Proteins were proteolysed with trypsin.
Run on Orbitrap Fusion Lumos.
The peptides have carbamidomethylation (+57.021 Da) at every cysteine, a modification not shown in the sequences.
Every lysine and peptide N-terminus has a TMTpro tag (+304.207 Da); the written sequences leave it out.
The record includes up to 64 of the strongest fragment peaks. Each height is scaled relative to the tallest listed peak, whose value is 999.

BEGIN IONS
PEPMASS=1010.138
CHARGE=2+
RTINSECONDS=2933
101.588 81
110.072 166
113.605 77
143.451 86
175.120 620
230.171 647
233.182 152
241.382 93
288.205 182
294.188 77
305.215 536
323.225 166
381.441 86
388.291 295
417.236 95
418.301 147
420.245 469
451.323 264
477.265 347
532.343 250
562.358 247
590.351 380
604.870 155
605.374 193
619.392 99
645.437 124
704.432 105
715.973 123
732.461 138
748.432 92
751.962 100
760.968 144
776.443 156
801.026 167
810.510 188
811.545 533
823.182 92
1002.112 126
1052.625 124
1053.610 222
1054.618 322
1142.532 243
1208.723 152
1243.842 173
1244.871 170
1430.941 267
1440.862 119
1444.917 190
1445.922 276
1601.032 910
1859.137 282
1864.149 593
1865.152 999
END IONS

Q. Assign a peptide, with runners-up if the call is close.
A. DGIWKPTLVILR
P(correct): 0.99
Close rivals: none

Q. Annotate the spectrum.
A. 175.120 [y1+], 288.205 [y2+], 811.545 [y7+], 1243.842 [y8+], 420.245 [b1+], 477.265 [b2+], 590.351 [b3+], 1208.723 [b5+], 751.962 [b8-NH3++], 562.358 [a3+], 305.215 [cleaved tag]

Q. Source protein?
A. Actin-related protein 2/3 complex subunit 1A (Arpc1a, Q9R0Q6), residues 83 to 94 (not unique: other genes encoding it, 1).